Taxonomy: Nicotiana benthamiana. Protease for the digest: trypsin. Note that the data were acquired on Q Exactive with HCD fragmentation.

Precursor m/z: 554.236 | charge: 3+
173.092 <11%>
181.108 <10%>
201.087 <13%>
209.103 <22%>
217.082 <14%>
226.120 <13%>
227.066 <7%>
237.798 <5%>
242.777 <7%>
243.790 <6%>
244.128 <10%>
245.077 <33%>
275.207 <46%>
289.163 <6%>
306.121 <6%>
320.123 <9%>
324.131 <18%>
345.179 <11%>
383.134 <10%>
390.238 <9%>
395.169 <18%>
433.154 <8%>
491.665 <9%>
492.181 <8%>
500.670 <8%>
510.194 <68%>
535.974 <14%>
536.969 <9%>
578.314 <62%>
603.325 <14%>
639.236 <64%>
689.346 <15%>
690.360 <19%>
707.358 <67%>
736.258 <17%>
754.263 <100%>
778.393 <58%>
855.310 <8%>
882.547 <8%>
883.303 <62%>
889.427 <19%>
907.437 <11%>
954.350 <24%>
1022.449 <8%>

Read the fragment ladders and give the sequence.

For precursor m/z 554.236 and charge 3+: neutral mass 1659.686 Da.

y ions read from the C-terminal end; the starting point is water plus a proton (19.018):
y2 275.207: +256.189 = tentatively K + K
y3 390.238: +115.031 = D
y5 578.314: +188.076 = maybe G + M, or S + T; order not shown
y6 707.358: +129.044 = E
y7 778.393: +71.035 = A
y8 907.437: +129.044 = E
Spacing between the final y ion and MH+: 753.26 = a gap of unknown composition

From a start of one proton (1.007), the b ions read from the N-terminal end:
b2 209.103: +208.096 = maybe A + H; order not shown
b3 324.131: +115.028 = D
b4 395.169: +71.038 = A
b5 510.194: +115.025 = D
b6 639.236: +129.042 = E
b7 754.263: +115.027 = D
b8 883.303: +129.040 = E
b9 954.350: +71.047 = A

Result: [208.096 Da]DADEDEAE[188.076 Da]D[256.189 Da], incomplete where a mass is shown.

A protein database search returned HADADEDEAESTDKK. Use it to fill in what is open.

HA weighs 208.096, for the gap of 208.096.
ST weighs 188.080, for the gap of 188.076.
KK weighs 256.190, for the gap of 256.189.
The peptide's calculated mass is 1659.686 Da.

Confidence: firm
Peak labels: {"275.207": "y2", "390.238": "y3", "578.314": "y5", "707.358": "y6", "778.393": "y7", "907.437": "y8", "209.103": "b2", "324.131": "b3", "395.169": "b4", "510.194": "b5", "639.236": "b6", "320.123": "b6^2+", "754.263": "b7", "883.303": "b8", "954.350": "b9", "689.346": "y6-H2O", "345.179": "y6-H2O^2+", "889.427": "y8-H2O", "306.121": "b3-H2O", "492.181": "b5-H2O", "736.258": "b7-H2O", "433.154": "b8-H2O^2+", "181.108": "a2", "855.310": "a8", "173.092": "int(EA-CO)", "201.087": "int(EA)", "217.082": "int(ES)", "227.066": "int(DE-H2O)", "244.128": "int(DK)", "245.077": "int(DE)"}